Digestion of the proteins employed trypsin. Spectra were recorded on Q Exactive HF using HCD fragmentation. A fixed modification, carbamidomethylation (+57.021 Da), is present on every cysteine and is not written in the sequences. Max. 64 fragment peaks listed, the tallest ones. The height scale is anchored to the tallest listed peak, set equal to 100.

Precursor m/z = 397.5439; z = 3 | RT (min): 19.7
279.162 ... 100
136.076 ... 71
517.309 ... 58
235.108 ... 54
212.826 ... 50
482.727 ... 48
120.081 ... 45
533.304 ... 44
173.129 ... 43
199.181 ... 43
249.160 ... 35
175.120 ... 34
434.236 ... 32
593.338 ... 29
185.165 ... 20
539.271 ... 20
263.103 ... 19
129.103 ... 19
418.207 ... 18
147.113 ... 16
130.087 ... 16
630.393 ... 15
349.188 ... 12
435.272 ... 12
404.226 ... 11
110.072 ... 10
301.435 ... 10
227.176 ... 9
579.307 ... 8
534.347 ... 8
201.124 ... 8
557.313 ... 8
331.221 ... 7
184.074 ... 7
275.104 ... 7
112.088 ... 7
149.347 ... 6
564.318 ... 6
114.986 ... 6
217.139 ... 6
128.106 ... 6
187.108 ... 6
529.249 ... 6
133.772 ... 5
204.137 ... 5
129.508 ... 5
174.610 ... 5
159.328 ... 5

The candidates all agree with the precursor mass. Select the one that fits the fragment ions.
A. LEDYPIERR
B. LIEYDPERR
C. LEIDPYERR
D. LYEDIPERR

(B)
b and y ions matched: 3 for A, 8 for B, 4 for C and 5 for D.

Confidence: 99%
Peak assignments: 112.088 (immonium R-NH3); 136.076 (immonium Y); 175.120 (y1); 199.181 (a2); 227.176 (b2); 279.162 (y4 2+); 331.221 (y2); 418.207 (y6 2+); 482.727 (y7 2+); 539.271 (y8 2+); 557.313 (y4)